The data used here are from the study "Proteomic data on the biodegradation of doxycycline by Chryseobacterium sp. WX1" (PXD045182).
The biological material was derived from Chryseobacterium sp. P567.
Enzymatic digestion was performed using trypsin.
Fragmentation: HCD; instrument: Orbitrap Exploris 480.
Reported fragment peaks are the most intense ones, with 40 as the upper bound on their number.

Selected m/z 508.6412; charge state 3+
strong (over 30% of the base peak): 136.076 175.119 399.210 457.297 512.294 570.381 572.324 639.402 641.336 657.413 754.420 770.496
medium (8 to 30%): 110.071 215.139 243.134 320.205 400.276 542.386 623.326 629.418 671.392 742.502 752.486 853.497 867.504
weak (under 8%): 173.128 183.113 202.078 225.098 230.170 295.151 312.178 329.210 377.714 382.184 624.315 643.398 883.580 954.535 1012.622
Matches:
- [TMT6plex]-GIGLSLLEISHR: 0.99
Precursor error: -1.1 ppm
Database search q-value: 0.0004
Termini: one end was not made by the enzyme
Residues the ladder does not order: G1-I2
Marked peaks: b(5) at 657.413; y(5) at 641.336; y(6) at 754.420; y(4) at 512.294; b(5)-H2O at 639.402; b(4) at 570.381; b(3) at 457.297; b(6) at 770.496; y(3) at 399.210; y(1) at 175.119; a(6) at 742.502; a(4) at 542.386; b(6)-H2O at 752.486; y(5)-H2O at 623.326; a(5) at 629.418; b(2) at 400.276; immonium H at 110.071; int. LE-CO at 215.139; y(7) at 867.504; int. LE at 243.134; tag ion at 230.170; y(3)-NH3 at 382.184; b(8) at 1012.622; y(2)-NH3 at 295.151; b(7) at 883.580; int. SH at 225.098; y(5)-NH3 at 624.315; y(2) at 312.178; y(8) at 954.535; y(6)^2+ at 377.714